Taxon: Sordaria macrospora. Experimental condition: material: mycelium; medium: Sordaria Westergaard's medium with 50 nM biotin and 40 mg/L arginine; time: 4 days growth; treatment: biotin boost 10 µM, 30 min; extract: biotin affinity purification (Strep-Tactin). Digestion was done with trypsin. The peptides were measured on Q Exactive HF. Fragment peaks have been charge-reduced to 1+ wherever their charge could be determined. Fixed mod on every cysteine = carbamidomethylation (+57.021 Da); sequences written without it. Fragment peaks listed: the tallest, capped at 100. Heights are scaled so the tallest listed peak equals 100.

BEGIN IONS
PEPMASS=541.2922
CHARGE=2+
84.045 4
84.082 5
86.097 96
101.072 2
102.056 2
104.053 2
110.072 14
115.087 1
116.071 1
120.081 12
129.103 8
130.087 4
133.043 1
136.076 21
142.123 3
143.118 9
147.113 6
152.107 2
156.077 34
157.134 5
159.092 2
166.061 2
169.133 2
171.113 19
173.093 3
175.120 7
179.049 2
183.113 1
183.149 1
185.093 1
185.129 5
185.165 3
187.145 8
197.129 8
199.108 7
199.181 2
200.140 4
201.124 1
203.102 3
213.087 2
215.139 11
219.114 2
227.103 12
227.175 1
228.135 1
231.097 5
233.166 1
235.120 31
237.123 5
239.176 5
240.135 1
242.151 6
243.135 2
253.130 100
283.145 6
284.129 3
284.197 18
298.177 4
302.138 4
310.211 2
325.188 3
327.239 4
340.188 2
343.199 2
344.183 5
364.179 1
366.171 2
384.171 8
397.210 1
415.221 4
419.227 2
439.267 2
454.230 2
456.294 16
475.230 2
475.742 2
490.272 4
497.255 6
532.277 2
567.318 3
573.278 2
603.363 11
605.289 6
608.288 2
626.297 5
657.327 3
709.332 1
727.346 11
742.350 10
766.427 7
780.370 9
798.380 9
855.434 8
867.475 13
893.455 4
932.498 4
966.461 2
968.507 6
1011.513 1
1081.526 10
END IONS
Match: LGLATELMPH - 99%
Elemental formula: C48H80N12O14S
Mass error: +5.6 ppm
Share of listed intensity explained: 61%
Protein match: Biotin carboxylase (SMACR_09567, A0A8S8ZG96)
Observed mass: 1080.570 Da
Order not shown by the fragments: L1-G2
Ions assigned: 84.045 is immonium E-H2O, 86.097 is immonium L/I, 102.056 is immonium E, 104.053 is immonium M, 110.072 is immonium H, 143.118 is a2, 156.077 is y1, 157.134 is LA-CO internal, 171.113 is b2, 173.093 is AT internal, 185.129 is LA internal, 203.102 is TE-CO internal, 213.087 is TE-H2O internal, 215.139 is EL-CO internal, 231.097 is TE internal, 235.120 is y2-H2O, 242.151 is GLA internal, 243.135 is EL internal, 253.130 is y2, 284.197 is b3, 302.138 is ATE internal, 343.199 is GLAT internal, 344.183 is TEL internal, 364.179 is y6^2, 384.171 is y3, 415.221 is LATE internal, 475.742 is y9-H2O^2, 497.255 is y4, 567.318 is b6-H2O, 608.288 is y5-H2O, 626.297 is y5, 709.332 is y6-H2O, 727.346 is y6, 780.370 is y7-H2O, 798.380 is y7, 893.455 is y8-H2O